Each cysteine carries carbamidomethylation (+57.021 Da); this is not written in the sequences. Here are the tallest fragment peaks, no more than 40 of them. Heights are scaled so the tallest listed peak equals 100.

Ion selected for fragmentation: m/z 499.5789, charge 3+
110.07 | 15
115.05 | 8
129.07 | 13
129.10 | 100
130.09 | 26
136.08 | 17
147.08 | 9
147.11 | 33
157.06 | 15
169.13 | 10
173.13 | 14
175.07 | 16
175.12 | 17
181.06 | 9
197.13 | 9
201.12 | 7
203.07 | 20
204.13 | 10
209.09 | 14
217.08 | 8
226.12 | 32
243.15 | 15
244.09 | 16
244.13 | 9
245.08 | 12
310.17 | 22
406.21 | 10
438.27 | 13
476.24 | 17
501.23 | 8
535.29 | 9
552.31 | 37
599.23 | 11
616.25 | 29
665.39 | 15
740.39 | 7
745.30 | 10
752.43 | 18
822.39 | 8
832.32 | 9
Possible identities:
1. KDQEDESLNKYK, probability 99%
Modified residues: none; Molecular formula: C63H101N17O25; Precursor mass error: -0.4 ppm; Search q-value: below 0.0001; From protein: ARHGDI (MEDL_63988, A0A8S3VBZ6); Protein's organism: Mytilus edulis; Precursor neutral mass: 1495.715 Da; Order not fixed by the main ion series: K1-D2, Q3-E4
Fragment assignments:
  129.10 y1-H2O
  130.09 y1-NH3
  136.08 Imm-Y
  147.08 y2-NH3++
  147.11 y1
  173.13 internal-SL-CO
  201.12 internal-SL
  217.08 internal-ES
  226.12 b2-H2O
  243.15 internal-NK
  244.09 internal-DQ
  244.13 b2
  245.08 internal-ED
  310.17 y2
  406.21 internal-NKY
  438.27 y3
  501.23 b4
  535.29 y4-NH3
  552.31 y4
  599.23 b5-NH3
  616.25 b5
  665.39 y5
  745.30 b6
  752.43 y6
  832.32 b7

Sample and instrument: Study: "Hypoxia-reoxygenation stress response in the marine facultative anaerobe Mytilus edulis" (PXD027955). Species: Mytilus edulis. The digesting enzyme was trypsin. For these measurements the instrument was Q Exactive.